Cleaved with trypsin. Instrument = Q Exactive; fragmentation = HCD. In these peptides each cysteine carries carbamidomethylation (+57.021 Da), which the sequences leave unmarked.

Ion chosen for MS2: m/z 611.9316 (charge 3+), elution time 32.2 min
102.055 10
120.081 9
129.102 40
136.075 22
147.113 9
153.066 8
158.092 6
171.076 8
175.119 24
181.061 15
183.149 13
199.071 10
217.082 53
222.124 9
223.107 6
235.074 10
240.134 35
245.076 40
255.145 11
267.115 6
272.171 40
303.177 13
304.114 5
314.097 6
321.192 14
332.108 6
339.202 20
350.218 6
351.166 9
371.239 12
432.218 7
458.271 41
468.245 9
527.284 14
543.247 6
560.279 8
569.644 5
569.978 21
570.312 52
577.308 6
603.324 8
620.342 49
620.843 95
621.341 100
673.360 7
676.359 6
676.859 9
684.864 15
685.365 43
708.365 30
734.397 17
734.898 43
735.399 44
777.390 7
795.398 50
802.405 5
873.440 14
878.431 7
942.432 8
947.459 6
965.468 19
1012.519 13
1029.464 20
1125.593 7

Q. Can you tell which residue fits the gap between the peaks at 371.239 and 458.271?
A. The gap is 87.032, which matches serine (S), residue mass 87.032.

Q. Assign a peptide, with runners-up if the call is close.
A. DESTDSGLSM[Oxidation]SSYSVPR (confidence 99%)

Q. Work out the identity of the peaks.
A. [(102.055, "imm. E"), (136.075, "imm. Y"), (158.092, "y1-NH3"), (175.119, "y1"), (217.082, "a2"), (245.076, "b2"), (255.145, "y2-NH3"), (272.171, "y2"), (304.114, "a3"), (314.097, "b3-H2O"), (332.108, "b3"), (371.239, "y3"), (458.271, "y4"), (603.324, "y5-H2O"), (708.365, "y6"), (777.390, "y7-H2O"), (795.398, "y7"), (878.431, "y8-CH4SO"), (942.432, "y8"), (965.468, "y9-CH4SO"), (1029.464, "y9")]

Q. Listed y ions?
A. y1, y2, y3, y4, y6, y7, y8 and y9.

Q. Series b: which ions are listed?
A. b2 and b3.

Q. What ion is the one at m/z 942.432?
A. What appears at m/z 942.432 is y8, namely the last 8 residues (MSSYSVPR), charge 1+.